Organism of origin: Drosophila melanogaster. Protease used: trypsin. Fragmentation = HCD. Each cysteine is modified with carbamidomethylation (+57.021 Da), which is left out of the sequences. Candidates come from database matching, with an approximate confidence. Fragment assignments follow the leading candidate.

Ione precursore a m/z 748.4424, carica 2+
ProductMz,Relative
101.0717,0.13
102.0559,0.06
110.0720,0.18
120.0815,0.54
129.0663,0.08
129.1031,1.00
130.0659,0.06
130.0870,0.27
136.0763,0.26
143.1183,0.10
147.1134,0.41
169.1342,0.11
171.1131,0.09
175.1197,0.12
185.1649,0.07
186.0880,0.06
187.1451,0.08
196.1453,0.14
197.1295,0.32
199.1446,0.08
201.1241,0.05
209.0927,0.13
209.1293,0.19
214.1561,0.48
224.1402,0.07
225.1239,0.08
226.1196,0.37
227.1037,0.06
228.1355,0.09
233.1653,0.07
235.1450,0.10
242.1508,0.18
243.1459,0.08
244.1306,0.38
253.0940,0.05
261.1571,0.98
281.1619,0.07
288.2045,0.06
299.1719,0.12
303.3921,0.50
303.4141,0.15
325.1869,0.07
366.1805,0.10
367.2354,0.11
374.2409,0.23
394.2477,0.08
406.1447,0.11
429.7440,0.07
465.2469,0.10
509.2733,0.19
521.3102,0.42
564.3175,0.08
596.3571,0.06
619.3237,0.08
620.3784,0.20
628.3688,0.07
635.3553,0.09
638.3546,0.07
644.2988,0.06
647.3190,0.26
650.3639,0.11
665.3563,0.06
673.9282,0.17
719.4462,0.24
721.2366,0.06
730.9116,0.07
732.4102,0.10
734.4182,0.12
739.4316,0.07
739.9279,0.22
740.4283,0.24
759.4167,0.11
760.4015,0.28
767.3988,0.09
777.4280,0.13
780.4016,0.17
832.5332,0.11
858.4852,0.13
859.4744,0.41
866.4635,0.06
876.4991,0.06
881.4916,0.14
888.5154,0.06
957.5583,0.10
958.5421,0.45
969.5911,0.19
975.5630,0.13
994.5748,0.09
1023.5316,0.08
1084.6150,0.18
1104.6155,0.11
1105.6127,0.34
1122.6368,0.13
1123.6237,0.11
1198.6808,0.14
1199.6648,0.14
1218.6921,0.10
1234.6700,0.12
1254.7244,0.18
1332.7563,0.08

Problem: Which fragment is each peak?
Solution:
y1 +K: 147.1134
y2 +N: 261.1571
y3 +I: 374.2409
y4 +F: 521.3102
y5 +V: 620.3784
y6 +V: 719.4462
y7 +I: 832.5332
y8 +H: 969.5911
y9 +D: 1084.6150
y11 +GI: 1254.7244
b2 +QI: 242.1508
b3 +G: 299.1719
b7: 777.4280
b8 +V: 876.4991
b9 +V: 975.5630
b10 +F: 1122.6368
y1-H2O: 129.1031
y1-NH3: 130.0870
y2-H2O: 243.1459
y2-NH3: 244.1306
b2-H2O: 224.1402
b2-NH3: 225.1239
b3-H2O: 281.1619
b4-H2O: 394.2477
b5-H2O: 509.2733
b6-NH3: 647.3190
b7-H2O: 759.4167
b7-NH3: 760.4015
b8-H2O: 858.4852
b8-NH3: 859.4744
b8-H2O++: 429.7440
b9-H2O: 957.5583
b9-NH3: 958.5421
b10-H2O: 1104.6155
b10-NH3: 1105.6127
b11-NH3: 1218.6921
a1: 101.0717
a2: 214.1561
precursor-H2O++: 739.4316
precursor-NH3++: 739.9279
internal-IG-CO: 143.1183
internal-IG: 171.1131
internal-VV: 199.1446
internal-IN: 228.1355
internal-DH: 253.0940
internal-IDH: 366.1805
internal-DHIV: 465.2469
imm H: 110.0720
imm F: 120.0815
precursor-NH3++ iso1: 740.4283

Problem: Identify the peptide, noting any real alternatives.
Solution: QIGIDHIVVFINK 99%

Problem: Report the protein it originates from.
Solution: Elongation factor Tu (EfTuM, Q86NS6), residues 195 to 207; it is shared, with other genes numbering 1.

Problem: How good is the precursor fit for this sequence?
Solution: Taking 748.4352 as the calculated m/z, the error equals +9.6 ppm.

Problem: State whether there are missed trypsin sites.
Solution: The peptide contains none.